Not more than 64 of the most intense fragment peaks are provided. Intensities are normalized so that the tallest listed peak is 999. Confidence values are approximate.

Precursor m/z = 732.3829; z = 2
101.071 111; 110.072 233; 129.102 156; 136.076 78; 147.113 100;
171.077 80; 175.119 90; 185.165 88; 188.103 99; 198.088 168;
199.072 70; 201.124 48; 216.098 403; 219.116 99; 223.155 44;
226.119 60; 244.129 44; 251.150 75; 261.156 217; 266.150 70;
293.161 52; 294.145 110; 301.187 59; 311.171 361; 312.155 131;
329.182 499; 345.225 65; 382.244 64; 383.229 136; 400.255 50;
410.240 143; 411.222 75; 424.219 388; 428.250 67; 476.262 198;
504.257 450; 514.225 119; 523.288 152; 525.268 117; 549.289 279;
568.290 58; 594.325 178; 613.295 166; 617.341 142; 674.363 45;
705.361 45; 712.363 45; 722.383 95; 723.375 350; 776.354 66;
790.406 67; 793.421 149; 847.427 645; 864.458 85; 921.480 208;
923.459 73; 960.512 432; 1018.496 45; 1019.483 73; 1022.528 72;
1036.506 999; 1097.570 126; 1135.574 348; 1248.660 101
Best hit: [Gln->pyro-Glu]-QAALHLGSLNTAER 0.90
Chemical formula: C62H102N20O21
Calculated mass: 1462.7528 Da
Error: -1.1 ppm
Matched intensity: 43%
Backbone bonds with an ion: 5 of 13
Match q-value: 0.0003
Assigned peaks:
m/z 101.071: imm Q
m/z 110.072: imm H
m/z 175.119: y1
m/z 226.119: a3
m/z 311.171: internal-LNT-18
m/z 329.182: internal-LNT
m/z 424.219: y8^2
m/z 476.262: a5
m/z 504.257: b5
m/z 549.289: y10^2
m/z 617.341: b6
m/z 674.363: b7
m/z 723.375: precursor-18^2
m/z 790.406: y7
m/z 847.427: y8
m/z 960.512: y9
m/z 1097.570: y10

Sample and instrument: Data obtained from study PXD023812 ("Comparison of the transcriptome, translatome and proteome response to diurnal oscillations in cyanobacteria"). The sample originates from Synechocystis sp. PCC 6803 substr. GT-I. The sample: strain: PCC 6803 substrain GT-I; material: cells; medium: BG-11; setting: turbidostat photobioreactor, artificial day-night light regime, 7% CO2. For digestion, trypsin was used. Spectra were recorded on Q Exactive HF using HCD fragmentation.